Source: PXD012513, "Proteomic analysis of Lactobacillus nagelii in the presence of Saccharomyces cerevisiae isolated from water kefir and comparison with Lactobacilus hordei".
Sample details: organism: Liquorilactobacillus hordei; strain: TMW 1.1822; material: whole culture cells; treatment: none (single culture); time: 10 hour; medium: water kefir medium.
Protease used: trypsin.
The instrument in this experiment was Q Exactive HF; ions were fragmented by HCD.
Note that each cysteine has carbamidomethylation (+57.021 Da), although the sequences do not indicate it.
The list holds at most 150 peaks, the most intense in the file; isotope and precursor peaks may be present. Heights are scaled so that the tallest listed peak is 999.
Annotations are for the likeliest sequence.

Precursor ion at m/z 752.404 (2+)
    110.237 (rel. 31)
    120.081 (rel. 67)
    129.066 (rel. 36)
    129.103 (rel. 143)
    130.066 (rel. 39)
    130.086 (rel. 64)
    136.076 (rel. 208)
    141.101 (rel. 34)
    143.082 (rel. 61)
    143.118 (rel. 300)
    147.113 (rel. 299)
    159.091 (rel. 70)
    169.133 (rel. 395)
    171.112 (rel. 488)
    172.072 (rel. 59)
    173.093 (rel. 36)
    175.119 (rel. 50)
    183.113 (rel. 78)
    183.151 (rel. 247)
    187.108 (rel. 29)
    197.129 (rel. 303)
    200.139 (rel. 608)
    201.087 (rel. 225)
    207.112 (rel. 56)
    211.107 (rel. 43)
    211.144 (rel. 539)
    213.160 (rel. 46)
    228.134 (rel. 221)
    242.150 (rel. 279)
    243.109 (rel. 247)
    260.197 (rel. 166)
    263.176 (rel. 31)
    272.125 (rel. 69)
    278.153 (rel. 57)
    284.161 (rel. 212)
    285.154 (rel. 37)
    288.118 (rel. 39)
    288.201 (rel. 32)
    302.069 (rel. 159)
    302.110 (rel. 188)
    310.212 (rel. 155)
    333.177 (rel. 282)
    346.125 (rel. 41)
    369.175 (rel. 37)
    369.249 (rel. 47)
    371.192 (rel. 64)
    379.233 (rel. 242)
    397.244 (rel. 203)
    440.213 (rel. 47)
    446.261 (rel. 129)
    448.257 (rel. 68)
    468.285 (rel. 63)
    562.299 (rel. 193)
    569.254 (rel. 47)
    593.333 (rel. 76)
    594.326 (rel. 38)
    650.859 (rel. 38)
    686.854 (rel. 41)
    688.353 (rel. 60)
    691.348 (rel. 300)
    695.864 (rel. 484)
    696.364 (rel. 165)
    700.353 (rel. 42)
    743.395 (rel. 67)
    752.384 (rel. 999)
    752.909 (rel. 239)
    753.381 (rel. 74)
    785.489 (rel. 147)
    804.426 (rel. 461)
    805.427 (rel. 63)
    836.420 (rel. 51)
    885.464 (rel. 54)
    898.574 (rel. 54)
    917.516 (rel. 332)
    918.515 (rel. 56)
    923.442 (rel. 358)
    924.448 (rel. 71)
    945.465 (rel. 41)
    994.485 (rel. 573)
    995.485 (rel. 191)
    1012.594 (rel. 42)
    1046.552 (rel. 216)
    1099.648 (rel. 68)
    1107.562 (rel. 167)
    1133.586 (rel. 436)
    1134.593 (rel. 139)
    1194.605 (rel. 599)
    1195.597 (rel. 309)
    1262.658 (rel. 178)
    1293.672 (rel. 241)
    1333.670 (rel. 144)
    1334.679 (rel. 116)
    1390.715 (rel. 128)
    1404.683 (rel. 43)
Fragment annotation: 147.113: y1 +K, 333.177: y3 +GE, 446.261: y4 +I, 593.333: y5 +F, 836.420: y7 +NE, 923.442: y8 +S, 994.485: y9 +A, 1107.562: y10 +L, 1194.605: y11 +S, 1293.672: y12 +V, 1390.715: y13 +P, 695.864: y13(2+), 211.144: b2 +IP, 310.212: b3 +V, 397.244: b4 +S, 129.103: y1-H2O, 130.086: y1-NH3, 686.854: y13-H2O(2+), 379.233: b4-H2O, 183.151: a2, 369.249: a4, 743.395: p-H2O(2+), 284.161: internal PVS, 120.081: Imm-F, 696.364: y13(2+) M+1, 924.448: y8 M+1, 995.485: y9 M+1
Ranking: {"IPVSLASNEFIGEK": "near certain, 99%"}
Mods: none; Molecular formula: C68H110N16O22; Backbone bonds with an ion: 11 of 13; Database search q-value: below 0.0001; Protein's organism: Liquorilactobacillus hordei; Neutral mass: 1502.793 Da
Likely also present: VAAESEILENGLMK, charge 2, m/z 752.39; its peaks: 171.112: b2, 242.150: b3, 278.153: y2, 371.192: b4, 448.257: y4, 562.299: y5, 691.348: y6, 700.353: b7, 804.426: y7, 917.516: y8, 1046.552: y9, 1133.586: y10, 1333.670: y12